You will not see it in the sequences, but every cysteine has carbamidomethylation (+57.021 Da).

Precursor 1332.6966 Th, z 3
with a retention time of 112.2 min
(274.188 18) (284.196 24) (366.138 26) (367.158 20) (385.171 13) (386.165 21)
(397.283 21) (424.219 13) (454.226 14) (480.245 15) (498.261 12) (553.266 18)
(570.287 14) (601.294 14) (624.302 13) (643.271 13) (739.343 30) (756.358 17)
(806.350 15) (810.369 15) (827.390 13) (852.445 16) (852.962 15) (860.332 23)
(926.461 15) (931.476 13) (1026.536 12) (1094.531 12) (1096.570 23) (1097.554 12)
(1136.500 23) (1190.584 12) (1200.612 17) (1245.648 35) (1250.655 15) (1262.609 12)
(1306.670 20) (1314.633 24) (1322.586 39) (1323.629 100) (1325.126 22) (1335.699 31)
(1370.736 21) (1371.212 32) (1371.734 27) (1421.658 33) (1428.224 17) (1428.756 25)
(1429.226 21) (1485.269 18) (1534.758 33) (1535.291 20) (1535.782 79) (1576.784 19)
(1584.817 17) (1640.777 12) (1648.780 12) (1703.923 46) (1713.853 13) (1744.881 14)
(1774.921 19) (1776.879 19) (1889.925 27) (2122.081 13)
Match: AIAANEADAVTLDAGLVYDAYLAPNNLK[+42.0470]PVVAEFYGSK (35%)
Peak labels:
(274.188 18)[?] (284.196 24)[?] (366.138 26)[?] (367.158 20)[?] (385.171 13)[?] (386.165 21)[AANE internal]
(397.283 21)[?] (424.219 13)[b5-NH3] (454.226 14)[y4] (480.245 15)[?] (498.261 12)[?] (553.266 18)[b6-NH3]
(570.287 14)[b6] (601.294 14)[y5] (624.302 13)[b7-NH3] (643.271 13)[?] (739.343 30)[?] (756.358 17)[b8]
(806.350 15)[?] (810.369 15)[b9-NH3] (827.390 13)[b9] (852.445 16)[?] (852.962 15)[y15²⁺] (860.332 23)[?]
(926.461 15)[b10] (931.476 13)[?] (1026.536 12)[y18²⁺] (1094.531 12)[?] (1096.570 23)[y10] (1097.554 12)[?]
(1136.500 23)[?] (1190.584 12)[?] (1200.612 17)[?] (1245.648 35)[?] (1250.655 15)[y22²⁺] (1262.609 12)[?]
(1306.670 20)[?] (1314.633 24)[?] (1322.586 39)[?] (1323.629 100)[?] (1325.126 22)[?] (1335.699 31)[y24²⁺]
(1370.736 21)[?] (1371.212 32)[y25²⁺] (1371.734 27)[?] (1421.658 33)[?] (1428.224 17)[?] (1428.756 25)[y26²⁺]
(1429.226 21)[?] (1485.269 18)[y27²⁺] (1534.758 33)[?] (1535.291 20)[?] (1535.782 79)[y28²⁺] (1576.784 19)[?]
(1584.817 17)[?] (1640.777 12)[?] (1648.780 12)[?] (1703.923 46)[?] (1713.853 13)[y32²⁺] (1744.881 14)[?]
(1774.921 19)[?] (1776.879 19)[?] (1889.925 27)[?] (2122.081 13)[?]

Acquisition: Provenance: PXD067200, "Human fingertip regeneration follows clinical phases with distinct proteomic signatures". Sample source (organism): Homo sapiens. The sample: material: wound fluid; clinical group: fingertip amputation wound; treatment: silicone finger cap. Digested with trypsin. The instrument was Q Exactive HF.